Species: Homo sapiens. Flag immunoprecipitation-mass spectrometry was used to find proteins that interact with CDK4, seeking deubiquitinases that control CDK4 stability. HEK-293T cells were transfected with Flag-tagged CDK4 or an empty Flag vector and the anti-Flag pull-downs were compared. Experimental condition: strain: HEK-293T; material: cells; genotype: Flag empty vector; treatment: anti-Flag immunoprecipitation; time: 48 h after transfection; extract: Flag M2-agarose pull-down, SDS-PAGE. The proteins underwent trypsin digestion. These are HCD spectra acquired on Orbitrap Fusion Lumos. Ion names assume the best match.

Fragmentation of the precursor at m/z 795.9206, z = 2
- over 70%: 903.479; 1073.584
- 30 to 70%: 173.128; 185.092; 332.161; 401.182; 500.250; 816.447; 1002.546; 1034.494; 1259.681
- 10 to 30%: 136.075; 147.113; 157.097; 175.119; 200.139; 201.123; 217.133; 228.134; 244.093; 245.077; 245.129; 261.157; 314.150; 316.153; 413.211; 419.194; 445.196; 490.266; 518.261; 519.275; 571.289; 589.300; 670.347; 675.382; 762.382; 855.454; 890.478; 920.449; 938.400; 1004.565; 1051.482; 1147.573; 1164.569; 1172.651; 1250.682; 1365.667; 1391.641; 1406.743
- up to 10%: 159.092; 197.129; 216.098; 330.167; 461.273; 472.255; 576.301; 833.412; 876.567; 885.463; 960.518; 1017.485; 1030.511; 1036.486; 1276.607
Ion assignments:
y1 147.113
y4 519.275
y7 816.447
y8 903.479
y9 1002.546
y10 1073.584
y11 1172.651
y12 1259.681
y13 1406.743
b2 185.092
b3 332.161
b4 419.194
b5 518.261
b6 589.300
y8-H2O 885.463
b3-H2O 314.150
b4-H2O 401.182
b5-H2O 500.250
b6-H2O 571.289
a2 157.097
a5 490.266
internal-SL-CO 173.128
internal-SL 201.123
internal-PF-CO 217.133
internal-PF 245.129
Assignment: SPFSVAVSPSLD[Carbamidomethyl]LSK - 70%; or another sequence or form - 30%